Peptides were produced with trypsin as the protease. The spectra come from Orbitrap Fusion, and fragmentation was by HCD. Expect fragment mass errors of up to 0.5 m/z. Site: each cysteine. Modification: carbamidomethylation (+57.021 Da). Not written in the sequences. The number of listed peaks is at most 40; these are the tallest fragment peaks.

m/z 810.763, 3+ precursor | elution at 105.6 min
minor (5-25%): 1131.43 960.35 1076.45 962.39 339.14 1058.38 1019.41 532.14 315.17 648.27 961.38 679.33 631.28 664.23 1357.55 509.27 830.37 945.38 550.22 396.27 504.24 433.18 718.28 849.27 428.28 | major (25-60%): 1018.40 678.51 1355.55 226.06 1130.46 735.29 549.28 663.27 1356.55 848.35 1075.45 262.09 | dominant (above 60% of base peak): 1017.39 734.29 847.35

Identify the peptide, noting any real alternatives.
- FNMGVVSLNLPQIGILANGSEEK | confident

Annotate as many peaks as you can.
262.09: b2
433.18: b4-NH3
509.27: y10++
532.14: b5-NH3 or y5-NH3
549.28: y5 or b5
631.28: b6-NH3
648.27: b6
663.27: y6
664.23: y6 iso1
678.51: y13++
718.28: b7-NH3
734.29: y7
830.37: b8-H2O or y8-NH3
847.35: y8
945.38: b9-NH3
960.35: y9
961.38: y9 iso1
962.39: b9
1017.39: y10
1018.40: y10 iso1
1058.38: b10-NH3
1075.45: b10
1076.45: b10 iso1
1130.46: y11
1131.43: y11 iso1
1355.55: y13
1356.55: y13 iso1

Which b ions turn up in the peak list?
b2, b6, b9 and b10.

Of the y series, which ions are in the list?
y6, y7, y8, y9, y10, y11 and y13.